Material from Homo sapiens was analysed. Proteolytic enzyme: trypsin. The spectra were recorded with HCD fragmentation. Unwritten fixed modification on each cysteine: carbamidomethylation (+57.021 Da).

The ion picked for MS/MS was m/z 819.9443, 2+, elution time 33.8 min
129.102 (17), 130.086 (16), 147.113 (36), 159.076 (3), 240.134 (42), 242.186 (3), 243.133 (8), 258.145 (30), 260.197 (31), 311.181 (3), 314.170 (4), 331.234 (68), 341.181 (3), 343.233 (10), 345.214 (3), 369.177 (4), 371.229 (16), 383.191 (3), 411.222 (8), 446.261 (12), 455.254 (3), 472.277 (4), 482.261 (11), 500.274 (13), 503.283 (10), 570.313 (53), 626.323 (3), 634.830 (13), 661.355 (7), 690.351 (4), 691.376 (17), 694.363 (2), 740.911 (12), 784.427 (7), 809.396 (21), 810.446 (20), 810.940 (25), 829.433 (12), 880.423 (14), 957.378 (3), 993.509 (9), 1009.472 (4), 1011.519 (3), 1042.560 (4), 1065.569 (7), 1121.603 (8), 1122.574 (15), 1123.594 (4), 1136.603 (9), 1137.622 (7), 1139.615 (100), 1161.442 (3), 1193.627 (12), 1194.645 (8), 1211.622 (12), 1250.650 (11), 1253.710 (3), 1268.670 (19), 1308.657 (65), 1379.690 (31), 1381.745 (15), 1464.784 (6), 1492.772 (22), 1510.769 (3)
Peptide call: ASVLEPGRPASAGN(deam)ALK
ID confidence: 0.99
Chemical formula: C70H119N21O24
Calculated monoisotopic mass: 1637.8737 Da
Backbone bonds with an ion: 14 of 16
Protein: Reticulon-4 receptor (RTN4R, Q9BZR6)
Protein positions: 344-360
Precursor neutral mass: 1637.874 Da
Order not shown by the fragments: G7-R8, P9-A10
Fragment assignments: 147.113: y1 | 260.197: y2 | 331.234: y3 | 446.261: y4 | 503.283: y5 | 661.355: y7 | 1042.560: y11 | 1139.615: y12 | 570.313: y12^2+ | 1268.670: y13 | 634.830: y13^2+ | 1381.745: y14 | 691.376: y14^2+ | 740.911: y15^2+ | 784.427: y16^2+ | 159.076: b2 | 258.145: b3 | 371.229: b4 | 500.274: b5 | 810.446: b8 | 1065.569: b11 | 1136.603: b12 | 1193.627: b13 | 1308.657: b14 | 1379.690: b15 | 690.351: b15^2+ | 1492.772: b16 | 129.102: y1-H2O | 130.086: y1-NH3 | 242.186: y2-H2O | 1121.603: y12-H2O | 1250.650: y13-H2O | 626.323: y13-NH3^2+ | 240.134: b3-H2O | 482.261: b5-H2O | 343.233: a4 | 472.277: a5 | 1464.784: a16 | 810.940: prec-H2O^2+ | 243.133: internal LE | 311.181: internal PGR